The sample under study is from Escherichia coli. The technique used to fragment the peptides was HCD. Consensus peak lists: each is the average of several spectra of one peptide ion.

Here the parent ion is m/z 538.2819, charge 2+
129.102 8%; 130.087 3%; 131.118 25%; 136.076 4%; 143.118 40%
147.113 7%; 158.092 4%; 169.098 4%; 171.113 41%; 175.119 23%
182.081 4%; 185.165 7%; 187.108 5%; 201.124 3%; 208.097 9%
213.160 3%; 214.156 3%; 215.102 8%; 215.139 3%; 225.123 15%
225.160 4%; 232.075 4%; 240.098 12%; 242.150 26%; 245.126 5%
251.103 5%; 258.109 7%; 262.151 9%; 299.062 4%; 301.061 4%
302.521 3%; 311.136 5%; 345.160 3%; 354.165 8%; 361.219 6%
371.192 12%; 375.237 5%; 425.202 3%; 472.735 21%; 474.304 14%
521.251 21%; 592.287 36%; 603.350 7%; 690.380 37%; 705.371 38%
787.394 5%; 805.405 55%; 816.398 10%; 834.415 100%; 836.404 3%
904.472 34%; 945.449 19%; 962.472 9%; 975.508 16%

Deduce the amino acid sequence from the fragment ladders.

Precursor m/z 538.2819 at 2+ works out to 1074.549 Da neutral mass.

Series: y; read from: C-terminus; start: water plus a proton (19.018):
y1 175.119: +156.101 = R
y2 262.151: +87.032 = S
y3 361.219: +99.068 = V
y(n) 521.251: +160.032 = perhaps C + G (order unknown)
y(n) 592.287: +71.036 = A
y(n) 705.371: +113.084 = L/I
y(n) 834.415: +129.044 = E
y(n) 962.472: +128.057 = Q
Difference between MH+ and the last y ion: 113.08 = L/I

b ladder (N-terminus first), start = proton (1.007):
b2 242.150: +241.143 = perhaps L/I + Q (order unknown)
b3 371.192: +129.042 = E

So far the sequence reads LQELA[gap 160.032]VSR, with masses in place of the unread parts. L = Leu or Ile.

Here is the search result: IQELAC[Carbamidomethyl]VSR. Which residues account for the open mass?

160.032 Da is C[Carbamidomethyl], whose residues add up to 160.031.
Calculated mass 1074.549 Da; observed 1074.549 Da.

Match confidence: 0.99
Peak identities: 834.42 (y7), 705.37 (y6), 592.29 (y5), 242.15 (b2), 175.12 (y1), 472.74 (y8-H2O++), 521.25 (y4), 945.45 (y8-NH3), 225.12 (b2-NH3), 371.19 (b3), 240.10 (internal-QE-H2O), 816.40 (y7-H2O), 962.47 (y8), 262.15 (y2), 354.17 (b3-NH3), 258.11 (internal-QE), 361.22 (y3), 187.11 (internal-VS), 245.13 (y2-NH3), 169.10 (internal-VS-H2O), 158.09 (y1-NH3), 232.08 (internal-AC[Carbamidomethyl]), 214.16 (a2), 345.16 (internal-LAC[Carbamidomethyl])